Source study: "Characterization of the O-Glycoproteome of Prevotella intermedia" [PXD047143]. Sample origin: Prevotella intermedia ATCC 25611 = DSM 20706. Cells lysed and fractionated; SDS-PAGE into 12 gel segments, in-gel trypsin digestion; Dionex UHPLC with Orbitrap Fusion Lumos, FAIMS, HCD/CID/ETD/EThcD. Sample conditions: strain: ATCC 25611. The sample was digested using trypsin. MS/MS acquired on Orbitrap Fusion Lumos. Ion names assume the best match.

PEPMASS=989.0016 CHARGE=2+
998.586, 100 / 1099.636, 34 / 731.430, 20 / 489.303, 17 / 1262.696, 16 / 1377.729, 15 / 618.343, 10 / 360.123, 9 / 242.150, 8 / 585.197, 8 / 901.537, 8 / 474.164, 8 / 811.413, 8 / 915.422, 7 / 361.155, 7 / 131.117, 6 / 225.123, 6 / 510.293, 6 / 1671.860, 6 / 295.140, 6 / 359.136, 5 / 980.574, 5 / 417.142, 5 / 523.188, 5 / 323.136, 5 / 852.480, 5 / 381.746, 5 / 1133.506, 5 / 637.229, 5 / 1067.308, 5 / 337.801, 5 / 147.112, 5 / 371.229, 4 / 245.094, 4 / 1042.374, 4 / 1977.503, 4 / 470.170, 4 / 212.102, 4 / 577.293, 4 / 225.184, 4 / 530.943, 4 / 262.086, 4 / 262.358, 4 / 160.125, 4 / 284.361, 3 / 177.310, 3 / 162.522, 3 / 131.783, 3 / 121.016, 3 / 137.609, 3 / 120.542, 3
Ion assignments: 147.112 is y1 +K, 489.303 is y4 +TQL, 618.343 is y5 +E, 731.430 is y6 +L, 901.537 is y8 +GI, 998.586 is y9 +P, 1099.636 is y10 +T, 1262.696 is y11 +Y, 1377.729 is y12 +D, 811.413 is y14++ +PM(ox), 242.150 is b2 +LQ, 1133.506 is b11, 371.229 is y3-NH3, 980.574 is y9-H2O, 1671.860 is y16-CH4SO, 225.123 is b2-NH3, 915.422 is b9-CH4SO, 212.102 is GGP internal, 245.094 is PM(ox) internal, 359.136 is GGPM(ox) internal, 360.123 is PM(ox)D internal, 417.142 is GPM(ox)D internal, 510.293 is PGILE internal, 523.188 is PM(ox)DY internal
Candidates, best first:
#1 LQGGPM(ox)DYTPGILETQLK | confident
Calculated mass: 1975.9925 Da
Share of listed intensity explained: 72%
Bond coverage: 12 of 17
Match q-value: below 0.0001
Precursor neutral mass: 1975.989 Da